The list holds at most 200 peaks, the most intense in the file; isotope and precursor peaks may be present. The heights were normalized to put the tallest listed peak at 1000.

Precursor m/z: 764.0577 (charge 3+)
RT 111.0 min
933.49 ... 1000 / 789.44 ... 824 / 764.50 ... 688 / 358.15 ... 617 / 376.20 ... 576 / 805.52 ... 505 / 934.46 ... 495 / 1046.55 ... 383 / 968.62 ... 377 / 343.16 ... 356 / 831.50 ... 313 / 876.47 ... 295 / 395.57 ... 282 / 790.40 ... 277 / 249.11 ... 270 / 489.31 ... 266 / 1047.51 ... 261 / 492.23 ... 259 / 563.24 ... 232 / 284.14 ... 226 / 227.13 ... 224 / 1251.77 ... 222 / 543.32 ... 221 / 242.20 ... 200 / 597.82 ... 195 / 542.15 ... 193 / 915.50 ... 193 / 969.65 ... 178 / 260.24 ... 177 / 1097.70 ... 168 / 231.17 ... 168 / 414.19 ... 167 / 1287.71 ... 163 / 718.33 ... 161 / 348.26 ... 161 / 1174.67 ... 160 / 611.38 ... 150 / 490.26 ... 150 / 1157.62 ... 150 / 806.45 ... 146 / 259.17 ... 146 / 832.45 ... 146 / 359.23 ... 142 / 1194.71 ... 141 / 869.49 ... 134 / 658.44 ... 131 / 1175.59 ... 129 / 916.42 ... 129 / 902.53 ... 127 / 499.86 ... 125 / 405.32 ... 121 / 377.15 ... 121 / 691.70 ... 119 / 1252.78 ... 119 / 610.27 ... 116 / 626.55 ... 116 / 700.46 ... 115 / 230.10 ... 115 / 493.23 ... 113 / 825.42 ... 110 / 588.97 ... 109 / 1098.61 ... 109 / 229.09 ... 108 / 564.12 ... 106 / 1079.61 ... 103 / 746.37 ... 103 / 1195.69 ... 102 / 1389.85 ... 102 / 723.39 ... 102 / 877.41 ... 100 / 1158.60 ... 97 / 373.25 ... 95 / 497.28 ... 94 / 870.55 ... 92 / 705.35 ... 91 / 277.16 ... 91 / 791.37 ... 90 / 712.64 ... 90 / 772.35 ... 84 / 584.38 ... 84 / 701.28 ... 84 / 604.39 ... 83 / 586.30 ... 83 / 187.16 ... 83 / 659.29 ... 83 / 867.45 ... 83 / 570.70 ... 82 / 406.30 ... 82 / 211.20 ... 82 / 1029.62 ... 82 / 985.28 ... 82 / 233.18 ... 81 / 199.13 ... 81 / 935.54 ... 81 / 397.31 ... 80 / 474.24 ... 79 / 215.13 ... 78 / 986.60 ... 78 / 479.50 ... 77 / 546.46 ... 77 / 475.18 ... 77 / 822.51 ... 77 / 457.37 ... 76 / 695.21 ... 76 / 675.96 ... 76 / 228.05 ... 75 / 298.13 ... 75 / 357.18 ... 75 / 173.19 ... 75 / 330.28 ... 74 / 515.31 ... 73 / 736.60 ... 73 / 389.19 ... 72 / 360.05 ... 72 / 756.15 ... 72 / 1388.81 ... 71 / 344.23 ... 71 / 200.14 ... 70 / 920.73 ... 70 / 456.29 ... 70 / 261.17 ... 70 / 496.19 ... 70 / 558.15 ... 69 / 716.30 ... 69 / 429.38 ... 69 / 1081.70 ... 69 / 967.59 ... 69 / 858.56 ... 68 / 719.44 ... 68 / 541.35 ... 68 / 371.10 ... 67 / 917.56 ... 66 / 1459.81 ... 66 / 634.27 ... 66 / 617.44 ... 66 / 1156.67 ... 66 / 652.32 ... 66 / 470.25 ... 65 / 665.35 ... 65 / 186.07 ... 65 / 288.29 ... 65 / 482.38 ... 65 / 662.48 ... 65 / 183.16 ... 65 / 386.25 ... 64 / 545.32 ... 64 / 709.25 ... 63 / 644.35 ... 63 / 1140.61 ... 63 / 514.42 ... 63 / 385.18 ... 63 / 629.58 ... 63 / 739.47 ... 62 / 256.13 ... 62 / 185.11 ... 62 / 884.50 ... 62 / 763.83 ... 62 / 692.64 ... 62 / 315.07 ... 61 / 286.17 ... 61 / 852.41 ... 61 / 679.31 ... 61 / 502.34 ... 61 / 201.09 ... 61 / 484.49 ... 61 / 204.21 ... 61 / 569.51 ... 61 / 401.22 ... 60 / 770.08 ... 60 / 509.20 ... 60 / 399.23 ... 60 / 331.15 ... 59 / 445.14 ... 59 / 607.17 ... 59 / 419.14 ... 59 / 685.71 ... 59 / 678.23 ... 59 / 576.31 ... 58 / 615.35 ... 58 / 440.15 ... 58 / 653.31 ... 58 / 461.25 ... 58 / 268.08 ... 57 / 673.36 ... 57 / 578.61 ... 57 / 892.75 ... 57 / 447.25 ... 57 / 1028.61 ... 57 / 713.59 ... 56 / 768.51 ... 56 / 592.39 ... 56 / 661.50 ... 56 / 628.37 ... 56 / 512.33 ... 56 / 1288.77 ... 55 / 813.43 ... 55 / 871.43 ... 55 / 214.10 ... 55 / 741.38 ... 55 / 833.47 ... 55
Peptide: [+27.9949]-ISFIDNIATLQLGSPEASNSGK, 85%
Molecular formula: C99H160N26O36
Calculated monoisotopic mass: 2289.1489 Da
Residues whose order the peaks leave open: I1-S2, P15-E16, N19-S20, G21-K22
Explained peaks: 187.16 is y(2)-NH3, 204.21 is y(2), 229.09 is b(2), 348.26 is a(3), 358.15 is b(3)-H2O, 359.23 is b(3)-H2O isotope, 376.20 is b(3), 377.15 is b(3) isotope, 405.32 is y(4), 474.24 is y(5)-H2O, 489.31 is b(4), 492.23 is y(5), 493.23 is y(5) isotope, 545.32 is y(6)-H2O, 563.24 is y(6), 564.12 is y(6) isotope, 586.30 is b(5)-H2O, 604.39 is b(5), 644.35 is y(13) 2+, 718.33 is b(6), 719.44 is b(6) isotope, 772.35 is y(8)-NH3, 789.44 is y(8), 790.40 is y(8) isotope, 813.43 is b(7)-H2O, 831.50 is b(7), 832.45 is b(7) isotope, 876.47 is y(9), 877.41 is y(9) isotope, 884.50 is b(8)-H2O, 902.53 is b(8), 933.49 is y(10), 934.46 is y(10) isotope, 1046.55 is y(11), 1047.51 is y(11) isotope, 1157.62 is y(12)-NH3, 1158.60 is y(12)-NH3 isotope, 1174.67 is y(12), 1175.59 is y(12) isotope, 1287.71 is y(13), 1288.77 is y(13) isotope, 1388.81 is y(14), 1459.81 is y(15)

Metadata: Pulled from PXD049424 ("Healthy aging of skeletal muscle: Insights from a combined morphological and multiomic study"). In terms of species, the sample is from Homo sapiens. Sample details: material: skeletal muscle biopsy; clinical group: healthy (no neuromuscular disorder); extract: whole tissue protein lysate, tryptic digest. The peptides result from digestion with trypsin. Instrument: Orbitrap Fusion Lumos; fragmentation: HCD. Low-resolution MS/MS; allow 0.5 m/z on fragment masses.